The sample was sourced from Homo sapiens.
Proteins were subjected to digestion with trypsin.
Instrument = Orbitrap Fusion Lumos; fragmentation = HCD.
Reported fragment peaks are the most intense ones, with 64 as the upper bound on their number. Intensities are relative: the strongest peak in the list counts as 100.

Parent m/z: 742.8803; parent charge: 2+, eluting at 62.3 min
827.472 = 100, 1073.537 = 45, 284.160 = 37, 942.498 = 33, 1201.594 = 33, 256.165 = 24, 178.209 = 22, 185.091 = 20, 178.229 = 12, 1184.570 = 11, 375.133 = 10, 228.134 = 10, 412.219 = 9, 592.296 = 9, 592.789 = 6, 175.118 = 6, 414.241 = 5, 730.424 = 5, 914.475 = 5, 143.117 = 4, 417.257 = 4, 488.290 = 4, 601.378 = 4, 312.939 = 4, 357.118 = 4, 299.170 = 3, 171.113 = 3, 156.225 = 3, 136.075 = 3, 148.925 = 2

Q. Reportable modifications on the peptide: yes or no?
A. Yes; acetylation on the N-terminus and a diglycine remnant of ubiquitin on K11.

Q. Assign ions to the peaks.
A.
y1 175.118
y2 417.257
y3 488.290
y4 601.378
y5 730.424
y6 827.472
y6^2+ 414.241
y7 942.498
y8 1073.537
y9 1201.594
b2 185.091
b3 284.160
b4 412.219
y9-NH3 1184.570
y9-H2O^2+ 592.296
y9-NH3^2+ 592.789
a3 256.165
internal AV-CO 143.117
internal AV 171.113
internal VQ 228.134
internal AVQ 299.170
internal QMD 375.133

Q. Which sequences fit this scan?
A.
1. [+42.0106]-AAVQMDPELAK[+114.0429]R - 0.99

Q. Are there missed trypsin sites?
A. No, none.